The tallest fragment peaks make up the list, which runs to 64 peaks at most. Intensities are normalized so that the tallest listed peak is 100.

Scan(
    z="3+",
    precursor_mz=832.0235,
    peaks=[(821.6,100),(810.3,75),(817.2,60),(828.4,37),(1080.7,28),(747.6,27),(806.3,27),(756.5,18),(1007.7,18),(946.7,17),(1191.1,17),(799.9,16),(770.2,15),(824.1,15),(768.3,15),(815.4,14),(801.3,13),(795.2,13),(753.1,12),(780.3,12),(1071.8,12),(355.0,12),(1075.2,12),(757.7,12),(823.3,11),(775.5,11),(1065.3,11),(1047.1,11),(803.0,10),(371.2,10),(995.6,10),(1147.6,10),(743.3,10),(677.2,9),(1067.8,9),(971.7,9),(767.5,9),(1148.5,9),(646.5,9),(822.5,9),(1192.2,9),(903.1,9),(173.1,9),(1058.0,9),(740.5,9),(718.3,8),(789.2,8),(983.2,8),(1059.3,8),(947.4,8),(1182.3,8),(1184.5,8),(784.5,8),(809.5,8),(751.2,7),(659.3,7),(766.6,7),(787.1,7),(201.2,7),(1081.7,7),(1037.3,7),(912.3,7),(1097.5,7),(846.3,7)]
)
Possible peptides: {"ISGSGSNSDMMENSK[+8.0142]EEGTSSSEK[+8.0142]": "very high, 99%"}
Modified residues: a heavy SILAC label on K15 and a heavy SILAC label on K24
Formula: C82[13C]12H156N24[15N]4O46S2
Calculated mass: 2493.0454 Da
Precursor error: +1.3 ppm
Matched intensity: 16%
Neutral mass: 2493.049 Da
Peaks accounted for: {"a2+ or b4++": 173.1, "b2+": 201.2, "y3+": 371.2, "y6+": 646.5, "b15++": 767.5, "y14++": 780.3, "y8-NH3+": 815.4, "y16++": 903.1, "y17++": 946.7, "y19++": 1047.1, "y10+": 1097.5, "y22++": 1147.6, "y11+": 1184.5, "y23++": 1191.1}

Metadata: organism=Homo sapiens. The experiment used Orbitrap Fusion as its mass spectrometer. Expect fragment mass errors of up to 0.5 m/z.